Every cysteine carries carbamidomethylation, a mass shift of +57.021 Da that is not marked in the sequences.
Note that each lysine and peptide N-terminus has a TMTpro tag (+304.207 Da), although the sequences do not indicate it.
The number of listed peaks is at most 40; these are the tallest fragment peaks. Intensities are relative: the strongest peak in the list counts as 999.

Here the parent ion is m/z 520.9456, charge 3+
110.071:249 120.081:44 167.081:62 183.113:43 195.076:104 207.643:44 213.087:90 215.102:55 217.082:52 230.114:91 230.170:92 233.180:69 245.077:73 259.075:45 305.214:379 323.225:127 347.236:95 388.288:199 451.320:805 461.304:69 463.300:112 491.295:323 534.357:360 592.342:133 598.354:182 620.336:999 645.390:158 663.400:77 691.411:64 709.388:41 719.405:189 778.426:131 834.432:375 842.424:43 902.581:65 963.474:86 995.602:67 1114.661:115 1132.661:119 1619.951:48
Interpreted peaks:
* 451.320 = y_1 +K
* 598.354 = y_2 +M[+15.9949]
* 842.424 = y_4 +DE
* 491.295 = b_1 +W
* 620.336 = b_2 +E
* 719.405 = b_3 +V
* 834.432 = b_4 +D
* 963.474 = b_5 +E
* 534.357 = y_2-CH4SO
* 663.400 = y_3-CH4SO
* 709.388 = y_3-H2O
* 778.426 = y_4-CH4SO
* 463.300 = a_1
* 592.342 = a_2
* 691.411 = a_3
* 215.102 = internal VD
* 217.082 = internal DE-CO
* 245.077 = internal DE
* 305.214 = whole tag
Shortlist:
  WEVDEM[+15.9949]K (0.99)
Bond coverage: 6 of 6
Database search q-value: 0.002
Protein: Calnexin (Canx, P35565)
Residues: 105-111
Organism: Rattus norvegicus
Order not shown by the fragments: none

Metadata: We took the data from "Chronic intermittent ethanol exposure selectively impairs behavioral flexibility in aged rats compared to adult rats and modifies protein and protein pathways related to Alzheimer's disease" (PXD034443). Sample: Rattus norvegicus. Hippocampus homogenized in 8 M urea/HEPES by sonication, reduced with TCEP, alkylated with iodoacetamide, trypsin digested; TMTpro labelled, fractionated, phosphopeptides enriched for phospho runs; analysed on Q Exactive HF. The sample: material: hippocampus; time: aged (70 weeks old at start); tmt mix: ethanol gavage and water gavage rats; fraction: 22. Protein digestion was performed with trypsin. Measured on Q Exactive HF.